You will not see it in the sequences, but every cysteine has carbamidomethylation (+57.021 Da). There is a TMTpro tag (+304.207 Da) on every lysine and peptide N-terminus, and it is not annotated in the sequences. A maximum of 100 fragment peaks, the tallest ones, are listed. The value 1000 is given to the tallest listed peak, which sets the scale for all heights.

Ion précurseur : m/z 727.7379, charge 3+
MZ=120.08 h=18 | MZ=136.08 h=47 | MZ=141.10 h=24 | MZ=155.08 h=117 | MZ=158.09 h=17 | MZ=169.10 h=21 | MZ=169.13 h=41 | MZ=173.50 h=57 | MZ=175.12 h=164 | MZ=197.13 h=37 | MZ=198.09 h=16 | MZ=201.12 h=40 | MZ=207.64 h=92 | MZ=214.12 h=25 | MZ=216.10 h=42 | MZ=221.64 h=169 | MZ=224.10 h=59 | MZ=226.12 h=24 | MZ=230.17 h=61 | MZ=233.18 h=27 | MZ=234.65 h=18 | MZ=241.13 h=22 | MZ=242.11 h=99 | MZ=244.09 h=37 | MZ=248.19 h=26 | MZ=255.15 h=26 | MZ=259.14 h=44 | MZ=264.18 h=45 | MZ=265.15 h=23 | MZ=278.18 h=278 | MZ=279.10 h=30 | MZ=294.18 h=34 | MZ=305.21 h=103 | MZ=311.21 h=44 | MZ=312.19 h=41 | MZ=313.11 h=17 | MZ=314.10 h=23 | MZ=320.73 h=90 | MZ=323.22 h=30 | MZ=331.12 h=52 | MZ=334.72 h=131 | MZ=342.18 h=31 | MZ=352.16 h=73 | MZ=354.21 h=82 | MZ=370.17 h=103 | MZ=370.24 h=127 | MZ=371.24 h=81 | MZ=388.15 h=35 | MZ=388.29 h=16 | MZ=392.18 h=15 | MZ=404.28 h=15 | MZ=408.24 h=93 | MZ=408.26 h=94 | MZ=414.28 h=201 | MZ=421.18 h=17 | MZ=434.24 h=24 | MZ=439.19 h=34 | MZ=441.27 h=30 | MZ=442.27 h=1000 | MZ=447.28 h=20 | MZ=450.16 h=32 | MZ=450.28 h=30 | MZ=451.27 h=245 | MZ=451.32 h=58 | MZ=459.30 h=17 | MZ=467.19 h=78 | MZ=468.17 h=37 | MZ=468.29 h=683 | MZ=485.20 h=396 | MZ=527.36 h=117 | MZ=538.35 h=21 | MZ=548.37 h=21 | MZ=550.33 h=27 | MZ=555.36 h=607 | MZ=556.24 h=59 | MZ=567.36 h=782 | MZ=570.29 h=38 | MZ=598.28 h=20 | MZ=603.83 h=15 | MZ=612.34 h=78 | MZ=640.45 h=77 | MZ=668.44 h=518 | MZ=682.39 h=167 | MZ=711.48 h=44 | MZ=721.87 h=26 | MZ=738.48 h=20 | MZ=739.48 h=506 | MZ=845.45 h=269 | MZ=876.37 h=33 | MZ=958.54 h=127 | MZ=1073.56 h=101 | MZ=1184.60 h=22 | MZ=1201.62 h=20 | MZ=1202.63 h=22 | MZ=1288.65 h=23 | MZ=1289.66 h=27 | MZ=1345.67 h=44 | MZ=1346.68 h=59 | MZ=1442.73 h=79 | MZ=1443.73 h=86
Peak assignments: 442.27 b1; 567.36 y5; 468.29 y4; 555.36 b2; 668.44 b3; 739.48 b4; 485.20 internal PGSQD; 278.18 b2++; 845.45 y7; 451.27 y4-NH3; 414.28 a1; 221.64 b1++; 682.39 y6; 175.12 y1; 334.72 b3++; 370.24 b4++; 958.54 y8; 527.36 a2; 155.08 internal PG; 370.17 internal PGSQ; 305.21 intact tag; 1073.56 y9; 242.11 internal PGS; 1443.73 y13 isotope; 354.21 y3-NH3; 371.24 y3; 1442.73 y13; 612.34 b9++; 640.45 a3; 1346.68 y12 isotope; 224.10 internal PGS-H2O; 331.12 internal SQD; 136.08 immonium Y; 711.48 a4; 1345.67 y12; 216.10 internal SQ; 169.13 internal VP-CO; 197.13 internal VP; 244.09 internal QD; 388.15 internal GSQD; 294.18 internal VPP; 450.28 y4-H2O; 279.10 internal YD; 550.33 y5-NH3; 1289.66 y11 isotope; 721.87 y13++; 141.10 internal AP-CO; 226.12 internal APG; 1288.65 y11; 1184.60 y10-NH3; 1202.63 y10 isotope; 169.10 internal AP; 598.28 internal PGSQDI; 447.28 b6++; 1201.62 y10; 234.65 y4++; 158.09 y1-NH3; 313.11 internal SQD-H2O; 198.09 internal SQ-H2O; 392.18 internal DIY
Candidate sequences:
#1 HLLAPGSQDIYDVPPVR (prob. 0.99)
Modifications: only the fixed ones | Elemental formula: C93[13C]7H158N24[15N]2O28 | Monoisotopic mass: 2180.1914 Da | Error: +0.2 ppm | Bonds covered: 15 of 16 | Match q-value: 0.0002 | Protein match: Breast cancer anti-estrogen resistance protein 1 (Bcar1, Q63767) | Location: 337-353 | Species: Rattus norvegicus | Neutral mass: 2180.192 Da

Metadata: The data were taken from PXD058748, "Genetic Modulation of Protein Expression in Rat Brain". The material is from Rattus norvegicus. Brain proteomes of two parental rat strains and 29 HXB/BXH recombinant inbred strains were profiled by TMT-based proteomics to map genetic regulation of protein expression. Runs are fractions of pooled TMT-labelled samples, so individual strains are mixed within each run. Cleavage enzyme: trypsin. Acquisition: HCD on Orbitrap Fusion.